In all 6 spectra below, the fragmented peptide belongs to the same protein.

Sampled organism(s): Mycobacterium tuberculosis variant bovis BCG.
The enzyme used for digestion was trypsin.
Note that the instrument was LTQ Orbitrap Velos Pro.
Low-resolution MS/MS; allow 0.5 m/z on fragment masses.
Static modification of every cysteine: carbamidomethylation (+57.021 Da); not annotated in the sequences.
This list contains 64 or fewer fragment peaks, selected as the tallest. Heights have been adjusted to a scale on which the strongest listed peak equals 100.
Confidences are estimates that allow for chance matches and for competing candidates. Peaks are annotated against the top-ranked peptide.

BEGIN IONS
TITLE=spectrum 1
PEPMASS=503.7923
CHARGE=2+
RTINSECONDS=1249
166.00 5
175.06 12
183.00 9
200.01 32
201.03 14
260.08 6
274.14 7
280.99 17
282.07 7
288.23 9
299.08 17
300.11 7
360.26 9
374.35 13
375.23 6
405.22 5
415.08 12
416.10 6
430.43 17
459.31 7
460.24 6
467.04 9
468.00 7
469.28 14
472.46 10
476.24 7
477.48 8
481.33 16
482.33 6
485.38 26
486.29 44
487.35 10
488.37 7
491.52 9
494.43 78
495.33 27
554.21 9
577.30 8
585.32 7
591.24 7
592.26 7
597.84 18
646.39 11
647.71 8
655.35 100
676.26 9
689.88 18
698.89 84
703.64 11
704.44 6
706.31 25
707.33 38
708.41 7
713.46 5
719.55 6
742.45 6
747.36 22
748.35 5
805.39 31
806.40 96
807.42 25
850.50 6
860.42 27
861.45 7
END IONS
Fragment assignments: 260.08 = y2 +LK | 430.43 = y4 +GL | 713.46 = y7 +GPE | 850.50 = y8 +H | 577.30 = b5 | 747.36 = b7 +GL | 374.35 = b7^2 | 860.42 = b8 +L | 494.43 = precursor-18^2 | 748.35 = b7 isotope | 861.45 = b8 isotope
Best hit: RHGPEGLLK (95%)

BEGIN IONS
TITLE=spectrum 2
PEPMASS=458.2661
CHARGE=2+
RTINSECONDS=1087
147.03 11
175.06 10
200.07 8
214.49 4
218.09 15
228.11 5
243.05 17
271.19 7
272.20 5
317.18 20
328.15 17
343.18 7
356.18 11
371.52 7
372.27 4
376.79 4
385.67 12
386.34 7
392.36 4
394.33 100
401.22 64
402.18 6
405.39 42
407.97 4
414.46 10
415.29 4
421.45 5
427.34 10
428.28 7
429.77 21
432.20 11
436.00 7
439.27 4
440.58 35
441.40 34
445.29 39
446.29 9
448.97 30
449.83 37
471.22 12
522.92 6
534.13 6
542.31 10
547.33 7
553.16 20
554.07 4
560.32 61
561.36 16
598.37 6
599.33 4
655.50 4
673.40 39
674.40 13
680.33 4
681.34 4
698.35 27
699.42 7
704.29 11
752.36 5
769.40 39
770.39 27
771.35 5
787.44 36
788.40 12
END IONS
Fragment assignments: 147.03 = y1 +K | 218.09 = y2 +A | 317.18 = y3 +V | 445.29 = y4 +K | 560.32 = y5 +D | 673.40 = y6 +L | 787.44 = y7 +N | 394.33 = y7^2 | 429.77 = y8^2 +A | 243.05 = b3 +GAN | 356.18 = b4 +L | 471.22 = b5 +D | 599.33 = b6 +K | 698.35 = b7 +V | 769.40 = b8 +A | 200.07 = y2-18 | 542.31 = y5-18 | 680.33 = b7-18 | 681.34 = b7-17 | 752.36 = b8-17 | 328.15 = a4 or y6-18^2 | 448.97 = precursor-18^2 | 446.29 = y4 isotope | 561.36 = y5 isotope | 674.40 = y6 isotope | 699.42 = b7 isotope | 788.40 = y7 isotope
Best hit: GANLDKVAK (99%)

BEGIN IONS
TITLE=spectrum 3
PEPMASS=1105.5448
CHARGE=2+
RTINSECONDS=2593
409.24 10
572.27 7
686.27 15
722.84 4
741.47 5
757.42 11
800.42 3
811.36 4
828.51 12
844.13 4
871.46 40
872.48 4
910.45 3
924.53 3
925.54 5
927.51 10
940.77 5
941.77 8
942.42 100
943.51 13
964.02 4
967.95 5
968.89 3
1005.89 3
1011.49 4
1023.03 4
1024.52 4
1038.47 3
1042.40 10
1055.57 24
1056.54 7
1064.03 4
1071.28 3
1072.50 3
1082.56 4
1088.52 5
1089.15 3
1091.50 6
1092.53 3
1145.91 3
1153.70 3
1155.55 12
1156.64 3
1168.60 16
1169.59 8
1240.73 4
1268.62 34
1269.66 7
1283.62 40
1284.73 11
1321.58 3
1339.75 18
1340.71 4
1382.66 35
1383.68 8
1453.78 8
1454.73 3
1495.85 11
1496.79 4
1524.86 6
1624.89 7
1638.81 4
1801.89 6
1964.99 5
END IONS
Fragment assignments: 409.24 = y3 +YAR | 572.27 = y4 +Y | 686.27 = y5 +N | 757.42 = y6 +A | 871.46 = y7 +N | 942.42 = y8 +A | 1055.57 = y9 +I | 1168.60 = y10 +L | 1283.62 = y11 +D | 1382.66 = y12 +V | 1495.85 = y13 +I | 1624.89 = y14 +E | 828.51 = b7 | 927.51 = b8 +V | 1042.40 = b9 +D | 1155.55 = b10 +L | 1268.62 = b11 +I | 1339.75 = b12 +A | 1453.78 = b13 +N | 1524.86 = b14 +A | 1638.81 = b15 +N | 1801.89 = b16 +Y | 1964.99 = b17 +Y | 924.53 = y8-18 | 1038.47 = y9-17 | 967.95 = y17-18^2 | 811.36 = b7-17 | 910.45 = b8-17 | 1024.52 = b9-18 | 800.42 = a7 | 1240.73 = a11 | 872.48 = y7 isotope | 943.51 = y8 isotope | 1056.54 = y9 isotope | 1156.64 = b10 isotope | 1169.59 = y10 isotope | 1269.66 = b11 isotope | 1284.73 = y11 isotope | 1340.71 = b12 isotope | 1383.68 = y12 isotope | 1454.73 = b13 isotope
Best hit: WAAQEEIVDLIANANYYAR (99%)

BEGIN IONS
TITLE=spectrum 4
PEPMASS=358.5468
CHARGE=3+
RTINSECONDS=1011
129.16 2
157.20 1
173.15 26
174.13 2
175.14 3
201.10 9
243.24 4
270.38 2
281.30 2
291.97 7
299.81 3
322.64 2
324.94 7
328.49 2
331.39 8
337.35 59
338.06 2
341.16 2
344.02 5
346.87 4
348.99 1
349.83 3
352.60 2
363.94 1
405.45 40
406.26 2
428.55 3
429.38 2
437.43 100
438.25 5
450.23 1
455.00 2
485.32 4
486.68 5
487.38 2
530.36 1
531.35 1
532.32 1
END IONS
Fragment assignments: 175.14 = y1 +R | 331.39 = y2 +R | 485.32 = y4 +PG | 299.81 = y5^2 +L | 437.43 = y7^2 +M[Oxidation]K | 201.10 = b2 +TV | 173.15 = a2
Best hit: TVM[Oxidation]KLPGRR (98%)

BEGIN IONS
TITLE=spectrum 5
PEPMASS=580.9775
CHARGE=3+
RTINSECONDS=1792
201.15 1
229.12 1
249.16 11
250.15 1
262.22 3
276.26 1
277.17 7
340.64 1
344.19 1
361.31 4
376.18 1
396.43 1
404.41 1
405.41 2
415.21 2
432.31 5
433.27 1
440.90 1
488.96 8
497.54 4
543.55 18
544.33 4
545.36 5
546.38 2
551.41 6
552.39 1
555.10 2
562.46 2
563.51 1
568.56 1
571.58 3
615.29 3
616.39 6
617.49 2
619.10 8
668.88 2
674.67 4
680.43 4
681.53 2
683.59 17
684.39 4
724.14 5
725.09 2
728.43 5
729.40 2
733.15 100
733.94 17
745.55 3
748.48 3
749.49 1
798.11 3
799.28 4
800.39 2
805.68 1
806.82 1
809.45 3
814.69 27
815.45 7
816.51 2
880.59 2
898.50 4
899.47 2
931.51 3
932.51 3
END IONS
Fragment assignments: 551.41 = y4 | 680.43 = y5 +E | 809.45 = y6 +E | 497.54 = y8^2 +IA | 555.10 = y9^2 +D | 619.10 = y10^2 +K | 683.59 = y11^2 +E | 733.15 = y12^2 +V | 814.69 = y13^2 +Y | 543.55 = y13^3 | 277.17 = b2 +IY | 748.48 = b6 | 798.11 = b13^2 | 616.39 = b5-17 | 249.16 = a2 | 552.39 = y4 isotope | 617.49 = b5-17 isotope | 681.53 = y5 isotope | 749.49 = b6 isotope
Best hit: IYVEKDIAEEFTRK (99%)

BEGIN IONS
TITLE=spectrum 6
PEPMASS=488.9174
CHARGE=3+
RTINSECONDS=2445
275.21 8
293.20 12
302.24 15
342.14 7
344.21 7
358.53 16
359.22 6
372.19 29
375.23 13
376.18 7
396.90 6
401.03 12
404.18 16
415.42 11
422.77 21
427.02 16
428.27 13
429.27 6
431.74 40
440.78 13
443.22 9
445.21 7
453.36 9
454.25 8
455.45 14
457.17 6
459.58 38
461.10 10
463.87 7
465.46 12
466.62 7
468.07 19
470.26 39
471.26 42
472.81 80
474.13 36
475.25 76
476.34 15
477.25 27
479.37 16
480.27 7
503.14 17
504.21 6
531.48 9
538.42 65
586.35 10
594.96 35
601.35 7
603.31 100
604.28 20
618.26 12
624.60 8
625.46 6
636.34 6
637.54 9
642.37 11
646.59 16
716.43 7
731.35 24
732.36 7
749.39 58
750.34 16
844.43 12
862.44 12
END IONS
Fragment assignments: 275.21 = y3 +AGK | 404.18 = y4 +E | 475.25 = y5 +A | 603.31 = y6 +Q | 302.24 = y6^2 | 716.43 = y7 +L | 415.42 = y8^2 +L | 472.81 = y9^2 +D | 538.42 = y10^2 +M | 594.96 = y11^2 +L | 636.34 = b5 | 749.39 = b6 +L | 375.23 = b6^2 | 862.44 = b7 +L | 431.74 = b7^2 | 531.48 = b9^2 +QA | 457.17 = y5-18 | 372.19 = b3-18 | 503.14 = b4-18 | 618.26 = b5-18 | 731.35 = b6-18 | 844.43 = b7-18 | 476.34 = y5 isotope | 504.21 = b4-18 isotope | 604.28 = y6 isotope | 732.36 = b6-18 isotope | 750.34 = b6 isotope
Best hit: EFLMDLLQAEAGK (99%)

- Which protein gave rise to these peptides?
  Putative succinate-semialdehyde dehydrogenase [NADP(+)] 2 (gabD2, P9WNX7).

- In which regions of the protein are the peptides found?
  EFLMDLLQAEAGK (87-99), WAAQEEIVDLIANANYYAR (102-120), GANLDKVAK (266-274), IYVEKDIAEEFTRK (294-307), RHGPEGLLK (466-474), TVMKLPGRR (510-518).

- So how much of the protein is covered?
  In residues: 73 of 518, or 14%.